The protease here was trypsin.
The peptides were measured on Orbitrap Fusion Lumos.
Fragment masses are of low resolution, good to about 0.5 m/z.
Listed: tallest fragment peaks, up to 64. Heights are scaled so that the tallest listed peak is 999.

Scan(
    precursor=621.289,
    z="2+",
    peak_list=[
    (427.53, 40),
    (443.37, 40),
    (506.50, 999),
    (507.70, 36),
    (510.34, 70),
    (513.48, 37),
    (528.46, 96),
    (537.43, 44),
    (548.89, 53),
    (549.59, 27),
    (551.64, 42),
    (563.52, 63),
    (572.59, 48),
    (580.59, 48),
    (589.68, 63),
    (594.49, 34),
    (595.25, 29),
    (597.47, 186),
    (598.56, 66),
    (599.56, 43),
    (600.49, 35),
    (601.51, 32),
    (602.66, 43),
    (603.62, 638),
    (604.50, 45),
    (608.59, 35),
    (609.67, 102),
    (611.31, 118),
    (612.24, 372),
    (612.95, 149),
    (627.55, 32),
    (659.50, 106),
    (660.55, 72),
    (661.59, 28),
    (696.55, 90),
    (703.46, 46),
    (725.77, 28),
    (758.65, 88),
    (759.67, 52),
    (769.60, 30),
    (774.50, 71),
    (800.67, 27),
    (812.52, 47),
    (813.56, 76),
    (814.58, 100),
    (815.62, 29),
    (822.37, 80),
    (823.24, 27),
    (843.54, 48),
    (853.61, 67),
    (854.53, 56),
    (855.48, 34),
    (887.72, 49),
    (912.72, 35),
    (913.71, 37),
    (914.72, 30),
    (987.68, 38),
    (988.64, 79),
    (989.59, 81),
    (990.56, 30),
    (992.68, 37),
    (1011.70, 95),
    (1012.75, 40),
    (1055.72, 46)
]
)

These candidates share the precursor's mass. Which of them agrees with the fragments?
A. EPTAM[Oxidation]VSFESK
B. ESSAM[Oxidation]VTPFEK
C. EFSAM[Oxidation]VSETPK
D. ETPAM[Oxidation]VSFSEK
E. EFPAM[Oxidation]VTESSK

The answer is D.

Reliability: 98%
Fragment assignments: [(506.50, "y9^2"), (510.34, "y4"), (528.46, "b5-H2O"), (597.47, "y5"), (598.56, "y5 iso1"), (612.24, "p-H2O^2"), (696.55, "y6"), (843.54, "y7"), (1011.70, "y9"), (1012.75, "y9 iso1")]